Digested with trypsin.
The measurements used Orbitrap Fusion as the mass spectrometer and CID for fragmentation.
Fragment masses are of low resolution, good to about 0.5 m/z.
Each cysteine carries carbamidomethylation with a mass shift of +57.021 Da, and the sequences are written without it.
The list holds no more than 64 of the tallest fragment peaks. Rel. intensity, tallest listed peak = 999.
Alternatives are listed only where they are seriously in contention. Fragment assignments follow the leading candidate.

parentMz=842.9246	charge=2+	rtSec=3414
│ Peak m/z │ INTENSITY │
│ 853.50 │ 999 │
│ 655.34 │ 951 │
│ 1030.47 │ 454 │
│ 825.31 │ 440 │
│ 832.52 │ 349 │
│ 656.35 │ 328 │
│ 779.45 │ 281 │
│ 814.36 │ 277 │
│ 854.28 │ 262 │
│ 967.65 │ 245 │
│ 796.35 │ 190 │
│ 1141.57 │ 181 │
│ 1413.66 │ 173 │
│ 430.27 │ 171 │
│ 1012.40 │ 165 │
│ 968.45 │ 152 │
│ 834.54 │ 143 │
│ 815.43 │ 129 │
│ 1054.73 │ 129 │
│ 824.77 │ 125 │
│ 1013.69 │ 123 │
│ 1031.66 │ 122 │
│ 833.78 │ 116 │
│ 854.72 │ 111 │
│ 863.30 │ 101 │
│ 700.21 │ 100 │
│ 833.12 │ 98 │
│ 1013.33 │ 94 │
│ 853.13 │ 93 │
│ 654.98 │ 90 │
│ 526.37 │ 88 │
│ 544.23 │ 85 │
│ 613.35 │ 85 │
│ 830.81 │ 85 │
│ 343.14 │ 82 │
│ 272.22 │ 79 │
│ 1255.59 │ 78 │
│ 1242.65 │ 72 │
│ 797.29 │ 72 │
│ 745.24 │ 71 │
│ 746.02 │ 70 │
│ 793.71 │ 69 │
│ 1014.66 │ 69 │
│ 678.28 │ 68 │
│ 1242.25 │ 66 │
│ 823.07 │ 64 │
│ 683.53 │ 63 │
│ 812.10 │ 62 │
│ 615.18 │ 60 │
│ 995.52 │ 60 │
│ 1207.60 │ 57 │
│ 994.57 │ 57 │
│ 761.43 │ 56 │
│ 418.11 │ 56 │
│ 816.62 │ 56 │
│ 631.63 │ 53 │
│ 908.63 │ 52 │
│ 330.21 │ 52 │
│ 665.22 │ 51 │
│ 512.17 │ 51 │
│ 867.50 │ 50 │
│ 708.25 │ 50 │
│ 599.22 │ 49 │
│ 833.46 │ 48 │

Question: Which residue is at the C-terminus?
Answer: Arginine, R.

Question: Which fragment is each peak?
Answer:
272.22 y2
343.14 y3
430.27 y4
655.34 y7
853.50 y9
967.65 y10
1054.73 y11
1141.57 y12
1242.65 y13
678.28 y14 2+
330.21 b3
544.23 b5
832.52 b8
1030.47 b10
1255.59 b13
1413.66 b15
526.37 b5-H2O
613.35 b6-H2O
814.36 b8-H2O
833.78 parent-H2O 2+
656.35 y7 M+1
968.45 y10 M+1
1031.66 b10 M+1

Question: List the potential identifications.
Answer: SLEITSSNPTPGASAPR - 99%

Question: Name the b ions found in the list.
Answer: b3, b5, b8, b10, b13 and b15.

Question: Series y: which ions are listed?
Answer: y2, y3, y4, y7, y9, y10, y11, y12, y13 and y14.

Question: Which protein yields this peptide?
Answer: EF-hand domain-containing protein (AB1Y20_012509, A0AB34II28), residues 3518 to 3534.

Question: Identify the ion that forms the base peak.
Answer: What appears at m/z 853.50 is y9, namely the last 9 residues (PTPGASAPR), charge 1+.